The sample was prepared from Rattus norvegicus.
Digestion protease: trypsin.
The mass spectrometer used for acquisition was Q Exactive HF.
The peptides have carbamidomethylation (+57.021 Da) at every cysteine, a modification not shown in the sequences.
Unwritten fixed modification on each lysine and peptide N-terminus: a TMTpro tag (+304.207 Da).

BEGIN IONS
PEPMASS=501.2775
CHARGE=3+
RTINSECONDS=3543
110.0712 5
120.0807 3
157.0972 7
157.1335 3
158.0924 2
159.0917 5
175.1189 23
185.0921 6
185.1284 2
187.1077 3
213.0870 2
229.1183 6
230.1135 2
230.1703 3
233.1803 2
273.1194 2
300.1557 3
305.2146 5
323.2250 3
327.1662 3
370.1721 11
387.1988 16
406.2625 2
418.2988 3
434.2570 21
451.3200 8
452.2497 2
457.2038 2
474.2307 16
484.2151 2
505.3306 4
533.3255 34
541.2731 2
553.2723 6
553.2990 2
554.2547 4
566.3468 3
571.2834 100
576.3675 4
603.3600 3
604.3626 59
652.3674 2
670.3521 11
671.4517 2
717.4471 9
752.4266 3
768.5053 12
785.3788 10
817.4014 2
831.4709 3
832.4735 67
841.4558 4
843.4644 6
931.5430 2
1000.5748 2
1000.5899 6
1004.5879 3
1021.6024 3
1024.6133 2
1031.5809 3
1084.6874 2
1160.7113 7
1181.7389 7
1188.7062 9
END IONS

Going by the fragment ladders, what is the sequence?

Neutral mass 1500.811 Da (precursor m/z 501.2775, 3+).

Starting from water plus a proton (19.018), the y series reads from the C-terminus:
y1 175.1189: +156.1011 = R
y3 387.1988: +212.0799 = possibly D + P (order not shown)
y4 474.2307: +87.0319 = S
y5 571.2834: +97.0527 = P
y6 670.3521: +99.0687 = V
y7 785.3788: +115.0267 = D
Delta mass, final y ion to intact peptide (MH+): 716.44 = a gap of unknown composition

b series, read from the N-terminus, beginning at a proton (1.007):
b1 434.2570: +433.2497 = E with the terminal +304.21
b2 533.3255: +99.0685 = V
b3 604.3626: +71.0371 = A
b4 717.4471: +113.0845 = L/I
b5 832.4735: +115.0264 = D
b6 931.5430: +99.0695 = V

The steps fix EVALDVPS[212.0799 Da]R, where a mass stands for residues that they leave open. Leu and Ile weigh the same, so both are written L.

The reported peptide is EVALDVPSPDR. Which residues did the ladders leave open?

PD accounts for the 212.0799 gap (calc. 212.080).
The whole peptide comes to 1500.811 Da, against 1500.811 measured.

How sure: very high
Peak labels:
157.0972 → int. PS-CO
157.1335 → int. AL-CO
158.0924 → y1-NH3
175.1189 → y1
185.0921 → int. PS
185.1284 → int. AL
213.0870 → int. PD
229.1183 → int. LD
273.1194 → y2-NH3
300.1557 → int. ALD
305.2146 → tag ion
327.1662 → y6-NH3 2+
370.1721 → y3-NH3
387.1988 → y3
406.2625 → a1
434.2570 → b1
457.2038 → y4-NH3
474.2307 → y4
505.3306 → a2
533.3255 → b2
553.2723 → y5-H2O
554.2547 → y5-NH3
571.2834 → y5
576.3675 → a3
604.3626 → b3
670.3521 → y6
717.4471 → b4
785.3788 → y7
832.4735 → b5
931.5430 → b6